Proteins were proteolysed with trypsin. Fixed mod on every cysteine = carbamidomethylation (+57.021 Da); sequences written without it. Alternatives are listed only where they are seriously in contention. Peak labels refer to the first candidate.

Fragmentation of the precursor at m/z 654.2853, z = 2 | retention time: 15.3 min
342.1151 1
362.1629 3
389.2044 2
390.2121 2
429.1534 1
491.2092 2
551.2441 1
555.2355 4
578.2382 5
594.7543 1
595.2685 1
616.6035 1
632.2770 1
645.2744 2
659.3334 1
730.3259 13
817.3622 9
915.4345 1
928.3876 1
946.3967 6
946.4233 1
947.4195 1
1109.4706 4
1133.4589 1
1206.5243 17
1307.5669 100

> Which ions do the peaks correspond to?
{"y3": 389.20, "y6": 730.33, "y7": 817.36, "y8": 946.42, "y9": 1109.47, "y9 2+": 555.24, "y10": 1206.52, "b3": 362.16, "b4": 491.21, "b5": 578.24, "b10": 1133.46, "y8-H2O": 928.39, "y10-H2O 2+": 594.75, "precursor-H2O 2+": 645.27, "precursor": 1307.57, "y8 isotope": 947.42}

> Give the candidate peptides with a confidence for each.
TPYESPEDVDR
Assignment confidence: 99%
Other possibilities: none

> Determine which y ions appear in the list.
y3, y6, y7, y8, y9 and y10.